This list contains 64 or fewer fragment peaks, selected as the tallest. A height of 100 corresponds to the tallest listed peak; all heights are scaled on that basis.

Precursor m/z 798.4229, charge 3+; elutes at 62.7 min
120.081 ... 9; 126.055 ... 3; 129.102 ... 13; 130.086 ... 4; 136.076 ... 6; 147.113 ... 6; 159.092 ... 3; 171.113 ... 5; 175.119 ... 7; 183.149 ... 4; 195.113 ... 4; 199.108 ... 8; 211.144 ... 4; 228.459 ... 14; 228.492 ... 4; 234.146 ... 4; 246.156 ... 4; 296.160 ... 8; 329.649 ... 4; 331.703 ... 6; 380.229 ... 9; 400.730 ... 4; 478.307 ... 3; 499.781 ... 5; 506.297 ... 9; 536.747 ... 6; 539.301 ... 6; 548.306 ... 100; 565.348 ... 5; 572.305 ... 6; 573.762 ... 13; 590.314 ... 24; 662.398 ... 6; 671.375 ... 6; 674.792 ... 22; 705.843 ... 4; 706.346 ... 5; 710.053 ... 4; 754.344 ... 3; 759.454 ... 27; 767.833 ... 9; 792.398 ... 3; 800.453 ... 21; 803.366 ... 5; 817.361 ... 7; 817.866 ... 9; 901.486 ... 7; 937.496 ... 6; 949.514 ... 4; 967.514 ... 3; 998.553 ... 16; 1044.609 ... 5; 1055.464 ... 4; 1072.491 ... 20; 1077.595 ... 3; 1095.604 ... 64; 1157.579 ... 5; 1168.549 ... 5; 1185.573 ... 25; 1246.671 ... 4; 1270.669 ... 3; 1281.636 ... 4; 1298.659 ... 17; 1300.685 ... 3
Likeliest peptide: KESNIVDDNGLIPPTPIPTSASK (almost certain, 99%)
Modifications: none | Calculated monoisotopic mass: 2392.2486 Da | Mass error: -0.7 ppm | Intensity explained: 65% | Bond coverage: 10 of 22 | Protein match: DNA polymerase theta (POLQ, O75417) | Position in protein: 1724-1746 | Order not fixed by the main ion series: K1-I5, D7-G10, P14-T15, P16-I17, P18-A21
Peaks accounted for: y1-H2O (129.102), y1-NH3 (130.086), y1 (147.113), internal GL (171.113), internal IP-CO (183.149), internal PP (195.113), internal PT (199.108), internal IP (211.144), y2 (234.146), internal PPT (296.160), y8 2+ (400.730), y10 2+ (499.781), internal PPTPI (506.297), b10 2+ (536.747), y11-H2O 2+ (539.301), y11 2+ (548.306), b5 (572.305), y6 (590.314), b6 (671.375), y8 (800.453), y10 (998.553), b10-NH3 (1055.464), b10 (1072.491), y11-H2O (1077.595), y11 (1095.604), a11 (1157.579), b11-NH3 (1168.549), b11 (1185.573), a12 (1270.669), b12-NH3 (1281.636), b12 (1298.659)

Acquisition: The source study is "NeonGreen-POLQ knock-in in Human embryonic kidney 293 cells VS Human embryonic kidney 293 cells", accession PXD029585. The sample material stems from Homo sapiens. Sample conditions: strain: HEK-293T; material: nuclear extract; extract: mNeonGreen-Trap immunoprecipitation. The peptides result from digestion with trypsin. Fragmentation by HCD; spectra measured on Orbitrap Exploris 480.